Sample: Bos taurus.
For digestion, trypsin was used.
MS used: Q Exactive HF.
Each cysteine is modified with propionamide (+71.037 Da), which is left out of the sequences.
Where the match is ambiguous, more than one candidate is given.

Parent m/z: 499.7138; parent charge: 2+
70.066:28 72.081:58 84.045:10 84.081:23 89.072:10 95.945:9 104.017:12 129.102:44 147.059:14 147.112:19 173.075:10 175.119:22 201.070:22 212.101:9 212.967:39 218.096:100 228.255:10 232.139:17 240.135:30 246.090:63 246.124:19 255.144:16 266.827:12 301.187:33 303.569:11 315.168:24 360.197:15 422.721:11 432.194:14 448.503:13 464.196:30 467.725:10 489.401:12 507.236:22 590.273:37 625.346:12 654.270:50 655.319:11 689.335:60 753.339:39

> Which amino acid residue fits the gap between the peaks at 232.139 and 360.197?
With a residue mass of 128.059, glutamine (Q) matches the gap of 128.058.

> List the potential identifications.
ACVM(+15.99)M(+15.99)QGR
Certainty: almost certain, 99%

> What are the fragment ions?
immonium V 72.081 | immonium Q-NH3 84.045 | y1+ 175.119 | a2+ 218.096 | y2+ 232.139 | b2+ 246.090 | y3+ 360.197 | y7-CH4SO++ 432.194 | y7++ 464.196 | y4+ 507.236 | y5-CH4SO+ 590.273 | y5+ 654.270 | y6-CH4SO+ 689.335 | y6+ 753.339

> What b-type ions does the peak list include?
b2.

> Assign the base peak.
The ion at m/z 218.096 is a2+, corresponding to the first 2 residues (AC), charge 1+, minus CO.